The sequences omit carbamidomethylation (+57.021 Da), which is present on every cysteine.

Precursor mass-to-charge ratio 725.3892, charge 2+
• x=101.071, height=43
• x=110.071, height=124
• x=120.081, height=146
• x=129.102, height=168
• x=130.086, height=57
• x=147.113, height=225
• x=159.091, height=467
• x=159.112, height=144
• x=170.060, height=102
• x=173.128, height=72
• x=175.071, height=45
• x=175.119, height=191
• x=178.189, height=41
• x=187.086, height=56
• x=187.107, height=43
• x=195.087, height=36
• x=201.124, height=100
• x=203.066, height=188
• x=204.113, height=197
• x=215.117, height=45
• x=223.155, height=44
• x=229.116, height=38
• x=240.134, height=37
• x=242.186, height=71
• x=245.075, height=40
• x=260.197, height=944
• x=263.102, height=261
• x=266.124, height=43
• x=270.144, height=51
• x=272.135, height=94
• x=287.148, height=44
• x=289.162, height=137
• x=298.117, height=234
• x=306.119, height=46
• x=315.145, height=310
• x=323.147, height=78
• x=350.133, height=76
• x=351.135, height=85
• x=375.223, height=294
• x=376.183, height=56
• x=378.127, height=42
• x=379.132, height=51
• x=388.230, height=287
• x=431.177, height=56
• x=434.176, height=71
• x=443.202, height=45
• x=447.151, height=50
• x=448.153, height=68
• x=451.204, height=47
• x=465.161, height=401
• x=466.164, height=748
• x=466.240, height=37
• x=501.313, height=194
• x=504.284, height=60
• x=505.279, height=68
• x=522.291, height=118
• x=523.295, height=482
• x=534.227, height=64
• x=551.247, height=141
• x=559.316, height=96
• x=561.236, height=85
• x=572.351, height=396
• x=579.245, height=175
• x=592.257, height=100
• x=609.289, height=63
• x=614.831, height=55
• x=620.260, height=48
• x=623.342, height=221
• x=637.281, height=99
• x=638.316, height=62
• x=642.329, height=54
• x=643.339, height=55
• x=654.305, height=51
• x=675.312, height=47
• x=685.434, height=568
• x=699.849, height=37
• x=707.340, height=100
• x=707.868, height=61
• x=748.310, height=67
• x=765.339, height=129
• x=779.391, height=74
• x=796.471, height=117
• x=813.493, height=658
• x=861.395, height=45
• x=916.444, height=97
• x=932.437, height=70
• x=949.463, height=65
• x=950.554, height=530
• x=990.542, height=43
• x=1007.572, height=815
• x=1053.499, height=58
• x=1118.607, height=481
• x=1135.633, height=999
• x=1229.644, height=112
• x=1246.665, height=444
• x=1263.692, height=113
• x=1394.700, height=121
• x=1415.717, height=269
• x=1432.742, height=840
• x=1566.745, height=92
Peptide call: WQQGHQLAIVNR
Match probability: 0.99
Modified residues: none
Calculated mass: 1448.7637 Da
Mass error: +0.1 ppm
Cleavages seen: 11 of 11
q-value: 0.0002
Precursor neutral mass: 1448.764 Da
Stretches of unproven order: none
Peak identities: {"imm Q": 101.071, "imm H": 110.071, "imm W": 159.091, "y1": 175.119, "int(GH)": 195.087, "int(HQ)": 266.124, "y2-NH3": 272.135, "a2": 287.148, "y2": 289.162, "b2-NH3": 298.117, "b2": 315.145, "int(QGH)": 323.147, "y3": 388.230, "b3": 443.202, "int(QQGH)": 451.204, "y4": 501.313, "y5": 572.351, "a5": 609.289, "b5-NH3": 620.260, "b5": 637.281, "y6": 685.434, "b6-NH3": 748.310, "b6": 765.339, "y7-NH3": 796.471, "y7": 813.493, "b7-NH3": 861.395, "b8-NH3": 932.437, "b8": 949.463, "y8": 950.554, "y9-NH3": 990.542, "y9": 1007.572, "y10-NH3": 1118.607, "y10": 1135.633, "y11-NH3": 1246.665, "y11": 1263.692}
Likely also present: SVTVVEDDEDEDGDDLLHHHHVSGSR, 4+, precursor 725.57. Ions: b2 187.107, y6 642.329, y7 779.391, y8 916.444, y12 1394.700, y14 1566.745

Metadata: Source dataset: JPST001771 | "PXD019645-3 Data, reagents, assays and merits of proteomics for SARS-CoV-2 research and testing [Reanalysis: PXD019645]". Proteins were subjected to digestion with trypsin. The measurements were made on Orbitrap Fusion Lumos.